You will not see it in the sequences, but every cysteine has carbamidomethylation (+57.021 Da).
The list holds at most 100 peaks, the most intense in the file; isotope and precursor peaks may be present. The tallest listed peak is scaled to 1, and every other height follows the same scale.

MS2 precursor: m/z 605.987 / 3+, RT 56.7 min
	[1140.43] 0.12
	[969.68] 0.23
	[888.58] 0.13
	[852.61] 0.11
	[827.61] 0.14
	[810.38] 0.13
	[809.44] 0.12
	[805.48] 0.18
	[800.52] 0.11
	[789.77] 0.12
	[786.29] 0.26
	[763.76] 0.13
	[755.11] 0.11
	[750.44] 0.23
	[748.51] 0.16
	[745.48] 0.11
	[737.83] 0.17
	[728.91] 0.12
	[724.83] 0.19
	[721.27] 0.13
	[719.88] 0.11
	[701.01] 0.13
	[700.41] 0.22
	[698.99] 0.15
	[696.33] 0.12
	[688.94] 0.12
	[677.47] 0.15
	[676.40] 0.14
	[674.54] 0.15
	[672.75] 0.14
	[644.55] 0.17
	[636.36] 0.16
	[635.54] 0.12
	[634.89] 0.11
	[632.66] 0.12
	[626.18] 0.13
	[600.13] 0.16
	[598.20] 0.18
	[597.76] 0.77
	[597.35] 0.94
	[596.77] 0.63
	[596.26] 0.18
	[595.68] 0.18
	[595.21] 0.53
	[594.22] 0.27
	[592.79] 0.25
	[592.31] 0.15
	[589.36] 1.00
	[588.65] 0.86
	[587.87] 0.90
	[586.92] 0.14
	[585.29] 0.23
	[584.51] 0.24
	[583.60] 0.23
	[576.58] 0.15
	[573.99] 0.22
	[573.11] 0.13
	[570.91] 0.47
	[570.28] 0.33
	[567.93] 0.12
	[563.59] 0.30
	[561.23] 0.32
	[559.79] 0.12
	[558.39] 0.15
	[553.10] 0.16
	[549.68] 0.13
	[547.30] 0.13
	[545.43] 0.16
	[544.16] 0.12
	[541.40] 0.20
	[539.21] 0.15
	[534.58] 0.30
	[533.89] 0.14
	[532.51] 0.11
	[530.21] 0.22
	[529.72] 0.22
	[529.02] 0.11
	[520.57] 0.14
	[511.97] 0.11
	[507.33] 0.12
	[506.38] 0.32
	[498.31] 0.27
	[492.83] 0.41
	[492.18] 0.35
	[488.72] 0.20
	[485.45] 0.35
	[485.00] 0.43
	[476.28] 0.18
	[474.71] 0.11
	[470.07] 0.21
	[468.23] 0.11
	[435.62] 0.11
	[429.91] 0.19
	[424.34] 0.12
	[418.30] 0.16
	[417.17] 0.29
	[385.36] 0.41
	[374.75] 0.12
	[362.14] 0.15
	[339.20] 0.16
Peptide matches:
1. SRLSYEQFGAFLGNVK, secure, 99%
PTMs: none | Molecular formula: C83H126N22O24 | Calculated mass: 1814.9315 Da | Explained intensity: 14% | Cleavages seen: 6 of 15 | Precursor neutral mass: 1814.939 Da | Order not shown by the fragments: S1-F8, N14-K16
Marked peaks: 339.20 -> b_3-H2O or y_6++, 417.17 -> y_4, 506.38 -> b_8++, 530.21 -> y_5, 570.28 -> b_10++, 589.36 -> b_5-H2O, 677.47 -> y_6, 700.41 -> b_12++, 728.91 -> b_13++, 748.51 -> y_7, 805.48 -> y_8

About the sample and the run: Origin (species): Arabidopsis thaliana. The study searches for proteins interacting with ARGONAUTE 1 (AGO1) in Arabidopsis seedlings grown under copper deficiency or copper sufficiency. Twin-Strep-tagged AGO1 complexes from independent transgenic lines were affinity purified and identified by tandem MS, with a TST-GFP line as a control for nonspecific binding. Conditions of this sample: strain: Col-0; material: seedlings; time: 12 days growth; extract: Strep-Tactin affinity purification of TST-AGO1 complexes. Digestion enzyme: trypsin. MS2 spectra: CID, acquired on Orbitrap Fusion. Fragment m/z values are accurate only to about 0.5.